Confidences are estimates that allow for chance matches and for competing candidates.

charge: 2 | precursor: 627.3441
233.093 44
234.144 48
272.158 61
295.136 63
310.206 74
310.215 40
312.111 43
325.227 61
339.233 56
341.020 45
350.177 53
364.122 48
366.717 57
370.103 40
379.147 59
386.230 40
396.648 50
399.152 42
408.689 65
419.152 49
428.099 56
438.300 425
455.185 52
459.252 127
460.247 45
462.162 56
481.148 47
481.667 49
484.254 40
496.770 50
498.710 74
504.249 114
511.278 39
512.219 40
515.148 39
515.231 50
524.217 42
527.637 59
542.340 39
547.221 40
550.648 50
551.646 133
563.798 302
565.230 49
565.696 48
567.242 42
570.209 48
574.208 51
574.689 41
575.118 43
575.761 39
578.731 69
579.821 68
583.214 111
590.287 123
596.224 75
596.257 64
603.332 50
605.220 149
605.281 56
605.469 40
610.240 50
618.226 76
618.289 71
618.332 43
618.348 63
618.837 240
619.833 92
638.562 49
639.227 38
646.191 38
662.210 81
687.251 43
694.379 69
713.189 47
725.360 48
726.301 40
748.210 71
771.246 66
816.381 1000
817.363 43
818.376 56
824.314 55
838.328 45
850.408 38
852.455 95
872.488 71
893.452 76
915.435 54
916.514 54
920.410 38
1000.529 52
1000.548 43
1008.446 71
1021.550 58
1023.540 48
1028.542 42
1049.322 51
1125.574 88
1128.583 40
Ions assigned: 234.144 -> y2+ | 459.252 -> y5+ | 590.287 -> y6+ | 816.381 -> y8+ | 408.689 -> y8++ | 915.435 -> y9+ | 1028.542 -> y10+ | 1125.574 -> y11+ | 339.233 -> b3+ | 438.300 -> b4+ | 852.455 -> b8+ | 618.348 -> p-H2O++ | 618.837 -> p-NH3++
Putative peptide: KPLVPEMGPASK
Estimated confidence: 99%
Formula: C56H96N14O16S
Precursor error: -9.0 ppm
Cleavages seen: 8 of 11
Measured neutral mass: 1252.674 Da

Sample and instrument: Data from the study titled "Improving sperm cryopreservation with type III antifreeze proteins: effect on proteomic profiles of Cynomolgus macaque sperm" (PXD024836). Proteins were cut into peptides with trypsin. The experiment used timsTOF Pro as its mass spectrometer.